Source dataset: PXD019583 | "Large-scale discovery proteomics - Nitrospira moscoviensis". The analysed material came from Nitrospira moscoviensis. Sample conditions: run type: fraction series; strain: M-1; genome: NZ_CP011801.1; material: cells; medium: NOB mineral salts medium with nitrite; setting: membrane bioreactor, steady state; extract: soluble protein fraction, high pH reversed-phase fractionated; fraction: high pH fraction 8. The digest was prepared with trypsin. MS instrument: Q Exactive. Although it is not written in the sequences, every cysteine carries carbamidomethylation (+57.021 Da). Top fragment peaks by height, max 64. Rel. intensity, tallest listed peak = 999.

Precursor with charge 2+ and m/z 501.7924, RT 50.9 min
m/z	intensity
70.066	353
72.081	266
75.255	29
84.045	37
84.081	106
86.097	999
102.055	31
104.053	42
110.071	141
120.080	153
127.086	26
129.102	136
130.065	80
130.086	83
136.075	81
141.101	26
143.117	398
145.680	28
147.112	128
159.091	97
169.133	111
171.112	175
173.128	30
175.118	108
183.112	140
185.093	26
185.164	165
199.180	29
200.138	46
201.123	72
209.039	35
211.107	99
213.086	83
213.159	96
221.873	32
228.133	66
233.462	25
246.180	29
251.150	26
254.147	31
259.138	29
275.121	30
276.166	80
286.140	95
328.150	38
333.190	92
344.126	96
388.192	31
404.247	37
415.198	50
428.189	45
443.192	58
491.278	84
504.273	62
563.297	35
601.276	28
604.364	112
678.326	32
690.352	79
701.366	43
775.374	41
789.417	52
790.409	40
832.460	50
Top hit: GLDLISGTVK 0.99
Molecular formula: C44H79N11O15
Calculated mass: 1001.5757 Da
Share of listed intensity explained: 49%
Cleavages seen: 7 of 9
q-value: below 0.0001
Protein's organism: Nitrospira moscoviensis
Stretches of unproven order: G1-L2, G7-T8
Fragment annotation:
70.066	353	?
72.081	266	imm V
75.255	29	?
84.045	37	?
84.081	106	imm K-NH3
86.097	999	imm L/I
102.055	31	?
104.053	42	?
110.071	141	?
120.080	153	?
127.086	26	?
129.102	136	y1-H2O
130.065	80	?
130.086	83	y1-NH3
136.075	81	?
141.101	26	?
143.117	398	a2
145.680	28	?
147.112	128	y1
159.091	97	?
169.133	111	?
171.112	175	b2
173.128	30	internal-IS-CO
175.118	108	?
183.112	140	internal-IS-H2O
185.093	26	?
185.164	165	?
199.180	29	?
200.138	46	?
201.123	72	internal-IS
209.039	35	?
211.107	99	?
213.086	83	?
213.159	96	?
221.873	32	?
228.133	66	?
233.462	25	?
246.180	29	y2
251.150	26	?
254.147	31	?
259.138	29	?
275.121	30	?
276.166	80	?
286.140	95	b3
328.150	38	?
333.190	92	?
344.126	96	?
388.192	31	?
404.247	37	y4
415.198	50	?
428.189	45	?
443.192	58	?
491.278	84	y5
504.273	62	?
563.297	35	?
601.276	28	?
604.364	112	y6
678.326	32	?
690.352	79	?
701.366	43	?
775.374	41	?
789.417	52	?
790.409	40	?
832.460	50	y8